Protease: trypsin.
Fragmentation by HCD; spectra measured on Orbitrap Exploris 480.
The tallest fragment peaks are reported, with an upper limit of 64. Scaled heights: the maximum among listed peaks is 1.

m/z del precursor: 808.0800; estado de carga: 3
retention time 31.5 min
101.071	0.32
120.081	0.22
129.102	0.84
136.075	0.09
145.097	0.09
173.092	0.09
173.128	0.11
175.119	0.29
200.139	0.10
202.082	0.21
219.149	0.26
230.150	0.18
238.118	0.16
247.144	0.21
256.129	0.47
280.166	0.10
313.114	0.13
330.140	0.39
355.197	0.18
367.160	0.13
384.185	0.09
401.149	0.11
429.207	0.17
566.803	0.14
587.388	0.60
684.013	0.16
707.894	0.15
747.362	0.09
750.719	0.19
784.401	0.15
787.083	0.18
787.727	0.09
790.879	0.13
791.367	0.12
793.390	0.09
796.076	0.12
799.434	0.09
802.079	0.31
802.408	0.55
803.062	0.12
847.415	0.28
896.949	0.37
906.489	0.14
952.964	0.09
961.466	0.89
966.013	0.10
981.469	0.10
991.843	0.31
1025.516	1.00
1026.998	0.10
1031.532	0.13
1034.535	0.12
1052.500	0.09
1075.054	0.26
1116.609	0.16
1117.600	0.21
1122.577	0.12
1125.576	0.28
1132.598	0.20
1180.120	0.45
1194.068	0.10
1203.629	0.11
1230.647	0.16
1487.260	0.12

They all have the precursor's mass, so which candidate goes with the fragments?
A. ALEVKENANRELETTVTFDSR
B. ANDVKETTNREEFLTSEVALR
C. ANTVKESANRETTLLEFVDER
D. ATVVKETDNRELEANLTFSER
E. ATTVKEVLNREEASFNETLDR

Choice E, ATTVKEVLNREEASFNETLDR.

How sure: 0.99
Annotated peaks: 175.119 [y1], 747.362 [y6], 981.469 [y8], 1052.500 [y9], 790.879 [y13^2], 847.415 [y14^2], 896.949 [y15^2], 961.466 [y16^2], 1025.516 [y17^2], 1075.054 [y18^2], 1125.576 [y19^2], 750.719 [y19^3], 784.401 [y20^3], 173.092 [b2], 952.964 [y16-NH3^2], 256.129 [b3-H2O], 355.197 [b4-H2O], 145.097 [a2], 802.079 [precursor-H2O^3], 802.408 [precursor-NH3^3], 120.081 [Imm-F]